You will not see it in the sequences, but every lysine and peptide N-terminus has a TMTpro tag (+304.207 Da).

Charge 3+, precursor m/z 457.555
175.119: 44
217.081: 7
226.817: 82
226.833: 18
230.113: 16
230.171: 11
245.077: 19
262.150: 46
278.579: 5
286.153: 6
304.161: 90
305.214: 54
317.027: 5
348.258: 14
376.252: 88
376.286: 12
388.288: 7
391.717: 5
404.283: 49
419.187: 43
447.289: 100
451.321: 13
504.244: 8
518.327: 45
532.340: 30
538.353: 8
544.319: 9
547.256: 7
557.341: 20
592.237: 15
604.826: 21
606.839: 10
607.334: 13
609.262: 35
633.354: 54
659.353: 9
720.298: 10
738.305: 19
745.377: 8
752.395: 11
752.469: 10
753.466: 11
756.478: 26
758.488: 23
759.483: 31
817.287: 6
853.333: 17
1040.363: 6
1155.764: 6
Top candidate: AAADEW(kyn)DER (0.90)
Modified residues: oxidation to kynurenine on W6
Molecular formula: C51[13C]7H88N14[15N]2O22
Calculated mass: 1369.6435 Da
Backbone bonds with an ion: 8 of 8
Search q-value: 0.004
Neutral mass: 1369.643 Da
Order not fixed by the main ion series: none
Interpreted peaks:
447.289 b2
304.161 y2
376.252 b1
305.214 tag ion
633.354 b4
518.327 b3
175.119 y1
419.187 y3
609.262 y4
738.305 y5
245.077 internal-DE
853.333 y6
592.237 y4-NH3
348.258 a1
720.298 y5-H2O
217.081 internal-DE-CO
286.153 y2-H2O

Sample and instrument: Cleaved with trypsin. The peptides were measured on Orbitrap Fusion Lumos.